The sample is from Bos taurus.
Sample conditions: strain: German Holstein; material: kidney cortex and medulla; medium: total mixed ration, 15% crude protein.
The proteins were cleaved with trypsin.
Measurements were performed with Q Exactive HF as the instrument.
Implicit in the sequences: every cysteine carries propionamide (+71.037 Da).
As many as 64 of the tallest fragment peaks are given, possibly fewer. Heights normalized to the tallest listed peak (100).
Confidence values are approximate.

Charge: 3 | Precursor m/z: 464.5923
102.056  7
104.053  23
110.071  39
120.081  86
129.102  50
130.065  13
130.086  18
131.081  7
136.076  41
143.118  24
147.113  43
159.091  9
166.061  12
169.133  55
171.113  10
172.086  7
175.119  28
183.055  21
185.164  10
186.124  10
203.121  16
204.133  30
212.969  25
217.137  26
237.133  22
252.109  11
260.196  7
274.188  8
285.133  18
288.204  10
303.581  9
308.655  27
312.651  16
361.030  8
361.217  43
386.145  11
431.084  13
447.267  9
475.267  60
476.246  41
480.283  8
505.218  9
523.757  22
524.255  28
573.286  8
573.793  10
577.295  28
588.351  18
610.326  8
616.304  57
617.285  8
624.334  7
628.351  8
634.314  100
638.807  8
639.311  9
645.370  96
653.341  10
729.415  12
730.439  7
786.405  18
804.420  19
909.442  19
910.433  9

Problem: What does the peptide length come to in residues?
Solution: The peptide has 14 residues.

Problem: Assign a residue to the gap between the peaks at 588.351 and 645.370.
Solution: The residue mass of glycine (G) is 57.021, which matches the gap of 57.019.

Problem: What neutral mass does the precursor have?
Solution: M = (m/z − 1.00728) × 3 = 1390.755 Da.

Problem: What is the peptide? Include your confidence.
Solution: KGAAFLGLGTDSVR [99%]

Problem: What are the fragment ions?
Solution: y1 175.119, y2 274.188, y3 361.217, y4 476.246, y5 577.295, y6 634.314, y8 804.420, b2 186.124, b5 475.267, b6 588.351, b7 645.370, y6-H2O 616.304, y6-NH3 617.285, y6-H2O^2+ 308.655, y8-H2O 786.405, b3-H2O^2+ 120.081, b7-NH3 628.351, int LG-CO 143.118, int LG 171.113

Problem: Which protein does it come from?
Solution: Cysteine sulfinic acid decarboxylase (CSAD, A0AAA9T8U5), residues 216 to 229.

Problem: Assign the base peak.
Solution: m/z 634.314 represents y6, namely the last 6 residues (GTDSVR), charge 1+.